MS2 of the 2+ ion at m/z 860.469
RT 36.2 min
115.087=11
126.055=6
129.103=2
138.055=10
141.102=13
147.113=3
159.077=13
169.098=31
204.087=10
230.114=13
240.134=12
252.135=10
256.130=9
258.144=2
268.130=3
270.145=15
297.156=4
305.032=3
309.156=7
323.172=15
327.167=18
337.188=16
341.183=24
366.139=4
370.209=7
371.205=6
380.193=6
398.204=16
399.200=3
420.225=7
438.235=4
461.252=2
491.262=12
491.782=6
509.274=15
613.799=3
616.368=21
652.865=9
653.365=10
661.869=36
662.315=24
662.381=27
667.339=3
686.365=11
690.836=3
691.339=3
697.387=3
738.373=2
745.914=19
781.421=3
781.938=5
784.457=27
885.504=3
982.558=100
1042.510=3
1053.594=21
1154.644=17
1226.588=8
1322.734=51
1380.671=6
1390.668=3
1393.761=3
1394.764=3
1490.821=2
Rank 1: SAAPAPATAPTPAPASTIK
P(correct): 0.99
PTMs: none | Protein: Nuclear envelope pore membrane protein POM 121C (POM121C, A8CG34) | Residues: 977-995
Fragment ions:
147.113: y1
616.368: y6
784.457: y8
885.504: y9
982.558: y10
491.782: y10²⁺
1053.594: y11
1154.644: y12
1322.734: y14
661.869: y14²⁺
1393.761: y15
697.387: y15²⁺
1490.821: y16
745.914: y16²⁺
159.077: b2
230.114: b3
327.167: b4
398.204: b5
667.339: b8
738.373: b9
129.103: y1-H2O
652.865: y14-H2O²⁺
309.156: b4-H2O
380.193: b5-H2O
370.209: a5
141.102: int AP-CO
169.098: int AP
240.134: int AAP
252.135: int PAT-H2O
256.130: int PAS
270.145: int PAT
337.188: int APAP
341.183: int APAT
438.235: int PAPAT
509.274: int PAPATA
653.365: y14-H2O²⁺ 13C
1394.764: y15 13C

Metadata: Origin (species): Homo sapiens. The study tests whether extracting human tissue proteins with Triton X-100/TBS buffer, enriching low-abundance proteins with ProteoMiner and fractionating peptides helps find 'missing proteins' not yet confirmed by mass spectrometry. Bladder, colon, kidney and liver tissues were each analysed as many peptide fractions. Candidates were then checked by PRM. Note that fragmentation was by HCD.